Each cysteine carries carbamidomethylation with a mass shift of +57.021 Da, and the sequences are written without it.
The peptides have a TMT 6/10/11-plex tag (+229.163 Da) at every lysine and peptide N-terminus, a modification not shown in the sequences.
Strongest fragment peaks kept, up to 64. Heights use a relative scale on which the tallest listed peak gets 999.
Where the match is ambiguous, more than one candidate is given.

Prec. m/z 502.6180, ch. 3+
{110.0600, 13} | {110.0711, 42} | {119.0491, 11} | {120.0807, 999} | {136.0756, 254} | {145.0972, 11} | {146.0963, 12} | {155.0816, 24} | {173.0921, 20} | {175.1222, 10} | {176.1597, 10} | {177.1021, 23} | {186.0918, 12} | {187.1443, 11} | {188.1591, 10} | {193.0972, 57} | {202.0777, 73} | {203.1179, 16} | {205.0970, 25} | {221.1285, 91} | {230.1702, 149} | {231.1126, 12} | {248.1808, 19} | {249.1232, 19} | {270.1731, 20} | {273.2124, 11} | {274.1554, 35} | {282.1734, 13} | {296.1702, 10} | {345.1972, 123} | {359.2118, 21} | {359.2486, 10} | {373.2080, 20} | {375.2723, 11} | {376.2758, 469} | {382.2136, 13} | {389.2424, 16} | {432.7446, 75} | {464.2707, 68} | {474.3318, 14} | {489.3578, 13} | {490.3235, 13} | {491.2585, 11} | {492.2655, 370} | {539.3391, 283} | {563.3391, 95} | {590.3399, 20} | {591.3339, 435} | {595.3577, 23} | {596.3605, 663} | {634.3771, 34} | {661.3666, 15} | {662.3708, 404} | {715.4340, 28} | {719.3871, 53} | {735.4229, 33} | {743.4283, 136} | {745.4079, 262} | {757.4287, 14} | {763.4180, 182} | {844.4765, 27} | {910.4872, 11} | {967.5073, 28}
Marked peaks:
120.0807 → imm. F
136.0756 → imm. Y
145.0972 → int AT-CO
155.0816 → int AT-H2O
173.0921 → int AT
177.1021 → int FG-CO
205.0970 → int FG
221.1285 → int TF-CO
230.1702 → intact tag
231.1126 → int TF-H2O
249.1232 → int TF
270.1731 → y2++
345.1972 → b1
359.2486 → y1-NH3
376.2758 → y1
464.2707 → a2
492.2655 → b2
539.3391 → y2
563.3391 → a3
591.3339 → b3
596.3605 → y3
634.3771 → a4
662.3708 → b4
735.4229 → a5
743.4283 → y4
745.4079 → b5-H2O
763.4180 → b5
844.4765 → y5
910.4872 → b6
967.5073 → b7
Candidate: DFVATFGYK 99%
Mods: only the fixed ones
Elemental formula: C67[13C]8H110N12[15N]2O18
Calculated monoisotopic mass: 1504.8332 Da
Intensity explained: 88%
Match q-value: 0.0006
Protein match: Ribonuclease R (rnr, A0A411DS81)
Observed mass: 1504.832 Da

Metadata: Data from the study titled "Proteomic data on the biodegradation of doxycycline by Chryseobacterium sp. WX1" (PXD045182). Sample source (organism): Chryseobacterium sp. P567. Protease: trypsin. Acquired on Orbitrap Exploris 480 with HCD.